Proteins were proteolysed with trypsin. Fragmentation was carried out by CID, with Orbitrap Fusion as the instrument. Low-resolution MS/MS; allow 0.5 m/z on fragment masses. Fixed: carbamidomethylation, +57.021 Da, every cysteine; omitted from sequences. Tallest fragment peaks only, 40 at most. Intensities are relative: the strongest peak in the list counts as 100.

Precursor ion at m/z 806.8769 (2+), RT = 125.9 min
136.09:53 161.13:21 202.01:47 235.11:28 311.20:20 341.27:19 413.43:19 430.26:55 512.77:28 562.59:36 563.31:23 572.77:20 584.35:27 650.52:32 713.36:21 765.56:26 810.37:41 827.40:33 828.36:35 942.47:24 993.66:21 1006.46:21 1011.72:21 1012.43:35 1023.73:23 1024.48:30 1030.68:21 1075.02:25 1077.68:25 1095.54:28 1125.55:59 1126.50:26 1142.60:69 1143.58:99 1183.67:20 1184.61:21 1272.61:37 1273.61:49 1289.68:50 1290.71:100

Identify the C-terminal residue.
A = alanine.

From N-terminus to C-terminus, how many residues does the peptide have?
Its length is 15 residues.

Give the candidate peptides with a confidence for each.
SNLDPSNVDSLFYAA
Posterior probability: 0.99

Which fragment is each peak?
161.13: y2, 584.35: y5, 1183.67: y11, 202.01: b2, 430.26: b4, 827.40: b8, 942.47: b9, 1142.60: b11, 1289.68: b12, 810.37: b8-NH3, 1012.43: b10-NH3, 1125.55: b11-NH3, 1272.61: b12-NH3, 136.09: Imm-Y, 1126.50: b11-NH3 iso1

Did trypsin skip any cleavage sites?
Zero.

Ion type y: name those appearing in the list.
y2, y5 and y11.